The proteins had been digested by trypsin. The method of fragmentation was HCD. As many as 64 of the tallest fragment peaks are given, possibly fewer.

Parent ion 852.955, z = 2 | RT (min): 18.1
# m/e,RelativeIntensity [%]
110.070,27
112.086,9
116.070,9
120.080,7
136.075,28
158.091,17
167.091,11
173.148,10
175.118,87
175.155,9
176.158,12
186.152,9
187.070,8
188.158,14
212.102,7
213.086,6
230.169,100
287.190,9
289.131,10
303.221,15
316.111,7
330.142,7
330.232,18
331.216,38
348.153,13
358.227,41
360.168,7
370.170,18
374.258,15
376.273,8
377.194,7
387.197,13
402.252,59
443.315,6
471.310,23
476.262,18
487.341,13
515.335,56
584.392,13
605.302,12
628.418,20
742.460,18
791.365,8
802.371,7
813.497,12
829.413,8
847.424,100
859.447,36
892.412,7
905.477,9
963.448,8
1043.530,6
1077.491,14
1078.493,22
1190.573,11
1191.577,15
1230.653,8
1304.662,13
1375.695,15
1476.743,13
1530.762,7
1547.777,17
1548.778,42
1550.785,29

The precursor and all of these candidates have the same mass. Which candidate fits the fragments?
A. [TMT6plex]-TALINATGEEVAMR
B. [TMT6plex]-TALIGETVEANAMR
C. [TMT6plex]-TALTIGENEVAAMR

A ([TMT6plex]-TALINATGEEVAMR). Count the b and y ions that match: 15 for A, 8 for B and 6 for C.

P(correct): 99%
Explained peaks: 175.118 [y1], 377.194 [y3], 476.262 [y4], 605.302 [y5], 791.365 [y7], 892.412 [y8], 963.448 [y9], 1077.491 [y10], 1190.573 [y11], 331.216 [b1], 402.252 [b2], 515.335 [b3], 628.418 [b4], 742.460 [b5], 813.497 [b6], 158.091 [y1-NH3], 289.131 [y2-NH3], 360.168 [y3-NH3], 303.221 [a1], 374.258 [a2], 487.341 [a3], 316.111 [internal GEE], 112.086 [imm. R-NH3], 230.169 [intact tag], 1191.577 [y11+i]
Likely also present: [TMT6plex]-QLIC[Carbamidomethyl]DPSYIPDR (2+, m/z 853.44): 387.197 [y3], 471.310 [b2], 584.392 [b3], 847.424 [y7], 859.447 [b5], 1043.530 [b7]